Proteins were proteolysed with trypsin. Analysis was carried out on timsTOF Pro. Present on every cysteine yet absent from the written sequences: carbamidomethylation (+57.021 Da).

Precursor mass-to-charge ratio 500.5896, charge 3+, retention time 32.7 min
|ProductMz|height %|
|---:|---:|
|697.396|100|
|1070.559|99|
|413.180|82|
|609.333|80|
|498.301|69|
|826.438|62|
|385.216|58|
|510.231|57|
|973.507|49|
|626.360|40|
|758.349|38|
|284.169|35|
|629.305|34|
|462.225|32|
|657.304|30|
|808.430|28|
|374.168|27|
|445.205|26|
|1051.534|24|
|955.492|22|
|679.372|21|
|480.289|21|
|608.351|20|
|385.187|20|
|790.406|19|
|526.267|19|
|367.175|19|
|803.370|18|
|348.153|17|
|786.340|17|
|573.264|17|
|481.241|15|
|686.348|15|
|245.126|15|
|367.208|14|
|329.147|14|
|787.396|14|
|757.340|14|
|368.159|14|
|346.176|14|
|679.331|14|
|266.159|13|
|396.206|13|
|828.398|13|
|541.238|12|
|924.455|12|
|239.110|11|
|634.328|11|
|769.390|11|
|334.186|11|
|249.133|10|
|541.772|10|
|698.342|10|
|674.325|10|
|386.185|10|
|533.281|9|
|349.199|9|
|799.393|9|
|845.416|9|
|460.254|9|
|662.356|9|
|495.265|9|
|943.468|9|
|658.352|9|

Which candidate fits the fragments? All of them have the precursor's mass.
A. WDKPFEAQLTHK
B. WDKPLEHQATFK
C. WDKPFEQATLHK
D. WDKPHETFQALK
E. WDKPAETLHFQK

A, namely WDKPFEAQLTHK. b and y ion matches: 11 for A, 3 for B, 9 for C, 2 for D and 3 for E.

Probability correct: 99%
Annotation:
239.110 int TH
245.126 int PF
266.159 y(2)-H2O
284.169 y(2)
329.147 int EAQ
348.153 int FEA
349.199 y(6)^2
367.208 y(3)-H2O
374.168 int PFE
385.216 y(3)
413.180 b(3)-NH3
445.205 int PFEA
480.289 y(4)-H2O
498.301 y(4)
510.231 b(4)-NH3
573.264 int PFEAQ
608.351 y(5)-H2O
609.333 y(5)-NH3
626.360 y(5)
657.304 b(5)-NH3
674.325 b(5)
686.348 int PFEAQL
697.396 y(6)
786.340 b(6)-NH3
803.370 b(6)
808.430 y(7)-H2O
826.438 y(7)
955.492 y(8)-H2O
973.507 y(8)
1070.559 y(9)